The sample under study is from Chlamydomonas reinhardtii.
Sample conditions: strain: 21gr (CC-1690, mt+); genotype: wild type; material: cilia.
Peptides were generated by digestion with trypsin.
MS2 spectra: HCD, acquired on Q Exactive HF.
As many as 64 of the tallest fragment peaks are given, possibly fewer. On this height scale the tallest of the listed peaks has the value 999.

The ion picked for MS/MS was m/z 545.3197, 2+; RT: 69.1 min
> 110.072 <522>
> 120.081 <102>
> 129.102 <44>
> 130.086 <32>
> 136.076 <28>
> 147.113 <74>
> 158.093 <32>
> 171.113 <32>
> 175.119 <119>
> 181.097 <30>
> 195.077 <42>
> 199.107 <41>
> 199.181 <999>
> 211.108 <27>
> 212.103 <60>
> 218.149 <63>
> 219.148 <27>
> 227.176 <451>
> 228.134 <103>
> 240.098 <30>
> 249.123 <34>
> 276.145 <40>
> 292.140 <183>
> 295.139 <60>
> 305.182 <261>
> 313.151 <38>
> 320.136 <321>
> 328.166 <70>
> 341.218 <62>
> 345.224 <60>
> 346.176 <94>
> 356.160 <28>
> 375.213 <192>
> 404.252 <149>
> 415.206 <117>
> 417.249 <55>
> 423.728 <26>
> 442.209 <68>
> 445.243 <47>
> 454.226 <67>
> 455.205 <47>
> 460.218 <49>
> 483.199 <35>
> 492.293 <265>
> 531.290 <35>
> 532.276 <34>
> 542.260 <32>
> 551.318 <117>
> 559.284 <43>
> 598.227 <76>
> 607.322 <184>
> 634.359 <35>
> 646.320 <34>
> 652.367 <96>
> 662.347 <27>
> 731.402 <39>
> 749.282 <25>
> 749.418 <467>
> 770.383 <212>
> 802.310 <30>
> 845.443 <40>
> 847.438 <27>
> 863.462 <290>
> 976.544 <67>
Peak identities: 120.08 is imm(F), 129.10 is y1-H2O, 130.09 is y1-NH3, 147.11 is y1, 171.11 is internal-PT-CO, 181.10 is internal-PT-H2O, 199.11 is internal-PT, 199.18 is a2, 212.10 is internal-NP, 218.15 is y2, 227.18 is b2, 228.13 is internal-LN, 249.12 is internal-TF, 295.14 is internal-NPT-H2O, 305.18 is y3, 313.15 is internal-NPT, 328.17 is internal-PTF-H2O, 341.22 is b3, 346.18 is internal-PTF, 375.21 is y7^2+, 404.25 is y4, 445.24 is internal-PTFV, 460.22 is internal-NPTF, 532.28 is internal-PTFVS, 551.32 is y5, 634.36 is y6-H2O, 652.37 is y6, 731.40 is y7-H2O, 749.42 is y7, 845.44 is y8-H2O, 863.46 is y8, 976.54 is y9
ID: ILNPTFVSAK
Chance of being right: 99%
PTMs: none
Formula: C51H84N12O14
Calculated monoisotopic mass: 1088.6230 Da
Mass error: +1.7 ppm
Matched intensity: 60%
Bond coverage: 9 of 9
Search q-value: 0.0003
Measured neutral mass: 1088.625 Da
Peptide ends: one end was not made by the enzyme